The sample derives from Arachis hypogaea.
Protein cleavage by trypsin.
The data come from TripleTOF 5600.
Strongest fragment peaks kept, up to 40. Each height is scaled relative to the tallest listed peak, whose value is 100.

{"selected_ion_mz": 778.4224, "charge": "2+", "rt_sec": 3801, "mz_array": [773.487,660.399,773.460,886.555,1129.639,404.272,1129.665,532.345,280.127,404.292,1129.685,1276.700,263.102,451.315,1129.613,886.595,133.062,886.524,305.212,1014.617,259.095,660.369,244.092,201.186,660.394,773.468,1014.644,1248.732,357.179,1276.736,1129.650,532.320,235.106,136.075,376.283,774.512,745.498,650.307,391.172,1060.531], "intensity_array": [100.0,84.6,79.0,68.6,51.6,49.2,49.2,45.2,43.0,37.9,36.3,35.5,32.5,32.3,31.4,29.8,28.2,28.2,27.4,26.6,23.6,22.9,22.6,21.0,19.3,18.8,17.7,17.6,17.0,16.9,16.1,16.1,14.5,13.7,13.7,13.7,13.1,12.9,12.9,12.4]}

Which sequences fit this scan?
1. (itraq8)-VQQLLQDFFN - high

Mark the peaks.
y1 at 133.062; y2-NH3 at 263.102; y2 at 280.127; cleaved tag at 305.212; internal LQD at 357.179; a1 at 376.283; b2 at 532.345; b3 at 660.399; b4 at 773.487; b5 at 886.555; b6 at 1014.617; b7 at 1129.650; a8 at 1248.732; b8 at 1276.736

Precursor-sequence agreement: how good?
The calculated m/z comes out at 778.4247, for an error of -3.0 ppm.

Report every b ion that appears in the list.
b2, b3, b4, b5, b6, b7 and b8.

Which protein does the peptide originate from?
Heat shock protein 70 family protein (HSP71.8, A0A445BQM2), residues 355 to 364; it is shared, with other genes numbering 10.

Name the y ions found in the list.
y1 and y2.